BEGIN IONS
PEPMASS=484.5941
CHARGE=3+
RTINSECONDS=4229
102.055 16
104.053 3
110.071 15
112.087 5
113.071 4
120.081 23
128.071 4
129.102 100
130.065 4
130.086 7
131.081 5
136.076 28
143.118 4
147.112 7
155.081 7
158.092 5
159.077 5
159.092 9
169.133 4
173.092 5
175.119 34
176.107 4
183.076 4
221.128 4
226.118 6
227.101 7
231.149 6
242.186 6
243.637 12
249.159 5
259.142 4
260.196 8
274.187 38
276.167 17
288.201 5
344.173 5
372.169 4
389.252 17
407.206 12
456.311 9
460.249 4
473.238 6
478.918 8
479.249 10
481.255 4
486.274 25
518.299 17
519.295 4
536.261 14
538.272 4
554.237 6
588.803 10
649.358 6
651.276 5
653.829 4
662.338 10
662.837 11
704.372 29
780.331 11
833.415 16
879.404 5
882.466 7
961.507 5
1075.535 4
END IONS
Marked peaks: 175.119 y1 +R; 288.201 y2 +I; 389.252 y3 +T; 518.299 y4 +E; 704.372 y5 +W; 833.415 y6 +E; 961.507 y7 +K; 481.255 y7++; 1075.535 y8 +N; 538.272 y8++; 588.803 y9++ +T; 662.338 y10++ +F; 276.167 b2 +KF; 158.092 y1-NH3; 344.173 y5-NH3++; 653.829 y10-NH3++; 259.142 b2-NH3; 478.918 prec-NH3+++; 473.238 internal TNKE; 102.055 immonium E; 112.087 immonium R-NH3; 120.081 immonium F; 159.092 immonium W; 479.249 prec-NH3+++ 13C; 662.837 y10++ 13C
Match: KFTNKEWETIR, probability 99%
Calculated mass: 1450.7569 Da | Share of listed intensity explained: 40% | Measured neutral mass: 1450.760 Da

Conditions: Organism of origin: Homo sapiens. Conditions of this sample: strain: primary erythroid progenitor (CFU-E) cells; material: whole cell lysate; clinical group: healthy donor; treatment: unstimulated, growth factor deprived; method: label-free LC-MS/MS, Q Exactive. The protease used was trypsin. Fragmentation was carried out by HCD.